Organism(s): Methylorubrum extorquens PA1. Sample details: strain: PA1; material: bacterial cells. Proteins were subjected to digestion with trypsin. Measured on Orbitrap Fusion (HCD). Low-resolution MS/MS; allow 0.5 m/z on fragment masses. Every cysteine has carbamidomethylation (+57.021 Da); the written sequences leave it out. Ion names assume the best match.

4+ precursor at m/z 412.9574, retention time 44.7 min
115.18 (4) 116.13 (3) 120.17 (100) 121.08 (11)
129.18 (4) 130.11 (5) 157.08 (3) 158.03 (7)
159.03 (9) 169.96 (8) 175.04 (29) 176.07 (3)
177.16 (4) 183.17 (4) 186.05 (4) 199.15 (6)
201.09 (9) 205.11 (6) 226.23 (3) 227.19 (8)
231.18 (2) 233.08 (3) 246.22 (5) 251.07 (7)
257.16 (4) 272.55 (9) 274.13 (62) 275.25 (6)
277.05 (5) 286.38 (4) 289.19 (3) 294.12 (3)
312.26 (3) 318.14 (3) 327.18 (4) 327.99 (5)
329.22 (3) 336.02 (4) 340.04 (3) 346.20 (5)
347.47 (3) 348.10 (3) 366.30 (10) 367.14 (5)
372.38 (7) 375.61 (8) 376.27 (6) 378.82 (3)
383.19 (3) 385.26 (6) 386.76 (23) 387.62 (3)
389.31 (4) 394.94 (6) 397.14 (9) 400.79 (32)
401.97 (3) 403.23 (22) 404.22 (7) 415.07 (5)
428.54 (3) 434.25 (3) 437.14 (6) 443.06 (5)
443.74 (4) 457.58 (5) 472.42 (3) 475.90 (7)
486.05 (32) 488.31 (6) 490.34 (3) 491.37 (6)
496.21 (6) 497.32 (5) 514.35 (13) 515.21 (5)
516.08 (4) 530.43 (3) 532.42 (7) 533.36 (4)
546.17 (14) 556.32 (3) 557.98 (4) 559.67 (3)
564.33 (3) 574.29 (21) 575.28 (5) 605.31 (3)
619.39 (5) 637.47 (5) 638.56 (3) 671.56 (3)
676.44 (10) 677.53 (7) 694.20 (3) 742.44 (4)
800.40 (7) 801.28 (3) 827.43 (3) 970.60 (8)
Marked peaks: y1+ 175.04, y2+ 274.13, y3+ 403.23, y4+ 532.42, b3+ 366.30, b4+ 437.14, b5+ 574.29, b7+ 800.40, b7++ 400.79, b9+ 970.60, b9++ 486.05, y4-H2O+ 514.35, a2+ 201.09, a5+ 546.17, imm. F 120.17, y3+ iso1 404.22, b5+ iso1 575.28, b7+ iso1 801.28
Peptide call: DLHAHPEIGFEEVR - 99%
Formula: C73H109N21O23 | Matched intensity: 49% | Backbone bonds with an ion: 9 of 13 | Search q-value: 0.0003 | Precursor neutral mass: 1647.800 Da | Residues whose order the peaks leave open: D1-H3, P6-E7, I8-G9